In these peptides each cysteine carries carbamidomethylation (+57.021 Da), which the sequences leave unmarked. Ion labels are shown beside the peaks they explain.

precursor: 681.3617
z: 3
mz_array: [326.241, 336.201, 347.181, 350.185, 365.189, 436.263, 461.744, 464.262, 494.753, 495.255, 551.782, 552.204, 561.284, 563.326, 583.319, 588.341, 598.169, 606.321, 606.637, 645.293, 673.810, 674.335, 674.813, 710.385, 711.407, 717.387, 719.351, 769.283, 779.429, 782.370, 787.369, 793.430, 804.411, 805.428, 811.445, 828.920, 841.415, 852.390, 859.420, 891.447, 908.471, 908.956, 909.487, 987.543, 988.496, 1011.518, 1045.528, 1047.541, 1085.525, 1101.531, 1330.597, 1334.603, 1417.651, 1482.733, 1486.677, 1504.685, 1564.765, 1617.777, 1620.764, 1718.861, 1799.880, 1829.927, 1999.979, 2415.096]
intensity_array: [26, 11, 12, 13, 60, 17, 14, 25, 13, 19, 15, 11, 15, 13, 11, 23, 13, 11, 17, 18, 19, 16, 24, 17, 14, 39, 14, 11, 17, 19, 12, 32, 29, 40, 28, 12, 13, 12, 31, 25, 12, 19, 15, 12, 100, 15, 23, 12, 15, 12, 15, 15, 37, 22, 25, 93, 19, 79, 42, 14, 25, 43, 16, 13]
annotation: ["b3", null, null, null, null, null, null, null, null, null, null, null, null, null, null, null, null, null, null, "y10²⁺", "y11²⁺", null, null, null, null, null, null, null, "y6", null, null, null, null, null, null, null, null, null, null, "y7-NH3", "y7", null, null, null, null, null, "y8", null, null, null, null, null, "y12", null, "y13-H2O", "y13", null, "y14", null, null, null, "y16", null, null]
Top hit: VIIVISAGEN(deam)HEEKEFVK (95%)
Elemental formula: C92H148N22O30 | Calculated monoisotopic mass: 2041.0732 Da | Share of listed intensity explained: 28% | Species: Mus musculus | Stretches of unproven order: V1-I2, E9-N10, E13-K18

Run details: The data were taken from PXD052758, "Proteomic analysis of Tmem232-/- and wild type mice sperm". The origin of the sample is Mus musculus. Sample conditions: material: sperm from caudal epididymis; time: 8 weeks old; multiplexed genotypes: Tmem232 knockout and wild type. Cleaved with trypsin. What were the spectra measured on? timsTOF Pro. These are deconvoluted peaks, so an ion of higher charge, the precursor included, can appear at its 1+ m/z.